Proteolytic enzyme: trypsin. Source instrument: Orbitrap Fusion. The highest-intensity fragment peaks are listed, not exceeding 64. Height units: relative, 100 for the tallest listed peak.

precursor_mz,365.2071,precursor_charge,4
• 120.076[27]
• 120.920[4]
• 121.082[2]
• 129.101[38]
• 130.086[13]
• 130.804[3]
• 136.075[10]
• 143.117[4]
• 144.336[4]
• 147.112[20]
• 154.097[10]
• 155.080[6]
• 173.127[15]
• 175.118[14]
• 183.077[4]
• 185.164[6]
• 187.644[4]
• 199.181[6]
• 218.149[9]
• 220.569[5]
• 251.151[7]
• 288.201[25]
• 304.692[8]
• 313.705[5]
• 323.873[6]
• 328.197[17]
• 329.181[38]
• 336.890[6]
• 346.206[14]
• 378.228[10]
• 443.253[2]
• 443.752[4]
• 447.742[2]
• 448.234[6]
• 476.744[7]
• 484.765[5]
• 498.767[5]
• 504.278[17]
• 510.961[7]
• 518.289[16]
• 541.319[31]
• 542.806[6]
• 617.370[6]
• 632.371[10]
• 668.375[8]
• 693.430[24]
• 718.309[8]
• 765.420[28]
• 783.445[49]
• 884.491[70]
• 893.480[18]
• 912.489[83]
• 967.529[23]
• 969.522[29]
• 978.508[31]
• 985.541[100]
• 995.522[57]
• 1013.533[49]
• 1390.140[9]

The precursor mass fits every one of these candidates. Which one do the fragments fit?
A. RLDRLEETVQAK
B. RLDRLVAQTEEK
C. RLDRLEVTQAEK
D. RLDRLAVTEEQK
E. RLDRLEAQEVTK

Best fit: A
Tally of matched b and y ions: 7 for A, 2 for B, 3 for C, 2 for D and 3 for E.

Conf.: almost certain
Matched peaks: {"147.112": "y1 +K", "218.149": "y2 +A", "346.206": "y3 +Q", "541.319": "b4", "783.445": "b6 +LE", "912.489": "b7 +E", "1013.533": "b8 +T", "129.101": "y1-H2O", "130.086": "y1-NH3", "328.197": "y3-H2O", "329.181": "y3-NH3", "447.742": "b7-H2O^2+", "448.234": "b7-NH3^2+", "995.522": "b8-H2O", "884.491": "a7", "985.541": "a8"}